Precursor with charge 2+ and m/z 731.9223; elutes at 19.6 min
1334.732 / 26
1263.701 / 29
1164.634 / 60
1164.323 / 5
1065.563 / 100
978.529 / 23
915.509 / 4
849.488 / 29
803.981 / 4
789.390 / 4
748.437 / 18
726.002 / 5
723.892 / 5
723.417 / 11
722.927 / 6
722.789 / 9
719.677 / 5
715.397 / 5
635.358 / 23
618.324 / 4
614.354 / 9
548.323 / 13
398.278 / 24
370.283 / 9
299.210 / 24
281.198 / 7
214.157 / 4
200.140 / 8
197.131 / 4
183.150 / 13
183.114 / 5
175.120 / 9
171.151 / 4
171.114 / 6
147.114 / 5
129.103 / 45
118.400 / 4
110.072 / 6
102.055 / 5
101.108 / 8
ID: KAVVSETISPIYR 99%
Modifications: none | Intensity explained: 78%
Ion assignments:
1065.563	y9
1164.634	y10
849.488	y7
1263.701	y11
1334.732	y12
299.210	b3
398.278	b4
635.358	y5
978.529	y8
748.437	y6
548.323	y4
723.417	p-NH3++
614.354	b6
370.283	a4
175.120	y1
200.140	b2
101.108	a1
281.198	b3-H2O
171.114	internal AV
102.055	imm E
183.114	b2-NH3
715.397	b7
915.509	b9
618.324	y5-NH3

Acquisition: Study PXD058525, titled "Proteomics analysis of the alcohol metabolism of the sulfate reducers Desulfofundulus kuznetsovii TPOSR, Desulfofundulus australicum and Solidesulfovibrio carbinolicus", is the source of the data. Sample conditions: material: cells; genotype: wild type; treatment: electron donor: ethanol; dose: 20 mM; medium: sulfate basal medium with cobalt and vitamin B12; time: mid-exponential phase. Proteolytic enzyme: trypsin. Precursors were fragmented using HCD; instrument: Orbitrap Exploris 480.